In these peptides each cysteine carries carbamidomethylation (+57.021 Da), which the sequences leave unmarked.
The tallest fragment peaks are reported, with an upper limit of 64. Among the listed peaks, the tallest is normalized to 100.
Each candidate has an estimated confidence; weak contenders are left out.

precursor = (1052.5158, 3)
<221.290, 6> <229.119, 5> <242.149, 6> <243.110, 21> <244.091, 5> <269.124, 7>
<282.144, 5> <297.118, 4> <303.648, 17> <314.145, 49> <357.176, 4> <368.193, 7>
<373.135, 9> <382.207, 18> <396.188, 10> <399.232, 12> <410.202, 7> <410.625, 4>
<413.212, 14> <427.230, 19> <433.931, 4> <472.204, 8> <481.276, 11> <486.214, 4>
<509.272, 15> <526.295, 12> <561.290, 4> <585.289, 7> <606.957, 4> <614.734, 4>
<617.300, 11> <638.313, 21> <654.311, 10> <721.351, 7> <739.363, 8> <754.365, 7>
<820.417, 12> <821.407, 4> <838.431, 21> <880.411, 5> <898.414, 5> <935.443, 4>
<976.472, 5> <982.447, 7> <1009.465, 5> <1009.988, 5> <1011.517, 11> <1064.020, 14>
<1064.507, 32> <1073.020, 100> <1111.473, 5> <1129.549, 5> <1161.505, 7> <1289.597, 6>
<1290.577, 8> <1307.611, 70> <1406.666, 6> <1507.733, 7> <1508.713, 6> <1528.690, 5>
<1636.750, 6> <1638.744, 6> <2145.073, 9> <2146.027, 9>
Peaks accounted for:
* 229.119 = internal VE
* 242.149 = internal QI
* 243.110 = b3+
* 244.091 = internal DQ
* 282.144 = internal PPS
* 297.118 = b4-NH3+
* 314.145 = b4+
* 357.176 = internal DQI
* 373.135 = internal EDQ
* 396.188 = y3-NH3+
* 399.232 = a5+
* 410.202 = b5-NH3+
* 413.212 = y3+
* 427.230 = b5+
* 472.204 = internal VEDQ
* 509.272 = b6-NH3+
* 526.295 = b6+
* 617.300 = y5+
* 638.313 = b7-NH3+
* 654.311 = y11++
* 754.365 = y6+
* 880.411 = b9-H2O+
* 898.414 = b9+
* 982.447 = y8+
* 1011.517 = b10+
* 1064.020 = y19-H2O++
* 1064.507 = y19-NH3++
* 1073.020 = y19++
* 1111.473 = y9+
* 1129.549 = y20++
* 1289.597 = y11-H2O+
* 1290.577 = y11-NH3+
* 1307.611 = y11+
* 1406.666 = b14+
* 1507.733 = y13+
* 1636.750 = y14+
* 2145.073 = y19+
Possible sequences:
* GGQAIVEDQIPPSNLETVPVENNHGFHEK (high, 99%)
Modifications: none
Calculated mass: 3154.5320 Da
Matched intensity: 73%
Backbone bonds with an ion: 15 of 28
Source protein: Isoform 2 of NADH dehydrogenase [ubiquinone] flavoprotein 3, mitochondrial (NDUFV3, P56181-2)
Order taken from the database: G1-Q3, E7-Q9, P11-N14, T17-V18, P19-V20, G25-F26, H27-K29

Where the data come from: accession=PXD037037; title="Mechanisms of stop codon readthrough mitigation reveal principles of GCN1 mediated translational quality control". Species in the dataset: Caenorhabditis elegans and Homo sapiens. Proteins were subjected to digestion with trypsin. Instrument: Q Exactive HF, HCD.